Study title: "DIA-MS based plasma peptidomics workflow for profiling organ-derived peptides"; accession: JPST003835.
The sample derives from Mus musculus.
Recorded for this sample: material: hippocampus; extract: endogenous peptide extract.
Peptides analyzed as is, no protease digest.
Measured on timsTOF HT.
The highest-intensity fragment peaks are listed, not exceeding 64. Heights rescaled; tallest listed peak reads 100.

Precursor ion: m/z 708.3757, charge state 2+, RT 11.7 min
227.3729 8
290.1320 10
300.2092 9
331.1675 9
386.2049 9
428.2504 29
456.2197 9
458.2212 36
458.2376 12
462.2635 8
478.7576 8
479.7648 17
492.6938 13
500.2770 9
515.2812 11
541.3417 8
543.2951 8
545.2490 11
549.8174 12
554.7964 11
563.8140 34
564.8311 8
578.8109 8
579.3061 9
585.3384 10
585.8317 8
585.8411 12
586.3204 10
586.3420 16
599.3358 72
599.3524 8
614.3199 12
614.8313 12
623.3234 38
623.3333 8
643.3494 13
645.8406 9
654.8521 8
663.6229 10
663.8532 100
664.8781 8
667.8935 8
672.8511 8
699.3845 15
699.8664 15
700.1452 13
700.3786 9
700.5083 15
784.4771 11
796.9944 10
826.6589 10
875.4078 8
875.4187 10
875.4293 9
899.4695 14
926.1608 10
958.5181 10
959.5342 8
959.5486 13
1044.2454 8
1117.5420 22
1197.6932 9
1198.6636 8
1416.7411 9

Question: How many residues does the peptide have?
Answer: Residues: 14.

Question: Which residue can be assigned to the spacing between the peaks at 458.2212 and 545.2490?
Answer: The difference is 87.0278, which corresponds to serine (S), residue mass 87.0320.

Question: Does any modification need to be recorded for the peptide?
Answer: No, there is none to report.

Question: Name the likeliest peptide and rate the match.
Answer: GIKELSRSSPAAEA
ID confidence: 99%

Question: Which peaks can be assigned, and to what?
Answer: 663.85 -> b_13^2, 599.34 -> b_12^2, 623.32 -> y_12^2, 458.22 -> y_5, 563.81 -> b_11^2, 428.25 -> b_4, 1117.54 -> y_11, 479.76 -> b_9^2, 699.38 -> p-H2O^2, 699.87 -> p-NH3^2, 614.32 -> y_12-H2O^2, 545.25 -> y_6, 784.48 -> b_7, 290.13 -> y_3, 958.52 -> b_9, 875.42 -> y_9, 654.85 -> b_13-H2O^2, 541.34 -> b_5

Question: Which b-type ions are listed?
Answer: b4, b5, b7, b9, b11, b12 and b13.

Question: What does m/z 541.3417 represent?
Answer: The peak at m/z 541.3417 comes from b_5, that is, the first 5 residues (GIKEL), charge 1+.

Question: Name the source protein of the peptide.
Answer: Diacylglycerol kinase delta (Dgkd, E9PUQ8), residues 1207 to 1220.